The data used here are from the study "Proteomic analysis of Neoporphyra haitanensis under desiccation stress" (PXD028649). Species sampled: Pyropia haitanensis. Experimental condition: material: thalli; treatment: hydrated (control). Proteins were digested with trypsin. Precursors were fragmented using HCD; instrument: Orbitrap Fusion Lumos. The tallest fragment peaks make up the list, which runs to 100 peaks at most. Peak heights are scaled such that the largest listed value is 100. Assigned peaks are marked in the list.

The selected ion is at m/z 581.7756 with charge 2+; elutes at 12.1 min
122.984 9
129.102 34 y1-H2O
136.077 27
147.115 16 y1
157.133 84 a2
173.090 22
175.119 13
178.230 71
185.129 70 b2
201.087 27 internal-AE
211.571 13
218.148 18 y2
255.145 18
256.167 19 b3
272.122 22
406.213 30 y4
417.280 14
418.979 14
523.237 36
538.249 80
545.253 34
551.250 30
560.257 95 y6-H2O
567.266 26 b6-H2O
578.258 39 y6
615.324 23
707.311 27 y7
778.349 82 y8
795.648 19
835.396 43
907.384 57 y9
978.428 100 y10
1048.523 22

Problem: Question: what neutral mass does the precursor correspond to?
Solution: Applying (m/z − 1.00728) × 2 yields 1161.537 Da.

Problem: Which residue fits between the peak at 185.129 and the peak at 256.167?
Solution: Between the peaks lies a gap of 71.038, matching alanine (A), for which the residue mass is 71.037.

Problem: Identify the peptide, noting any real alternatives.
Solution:
1. ALAEAEGDGMAK | 99%

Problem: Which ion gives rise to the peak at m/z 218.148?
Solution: m/z 218.148 = y2; the last 2 residues (AK), charge 1+.

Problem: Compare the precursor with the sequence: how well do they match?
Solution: Calculation gives m/z 581.7741, hence an error of +2.6 ppm.

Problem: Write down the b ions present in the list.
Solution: b2 and b3.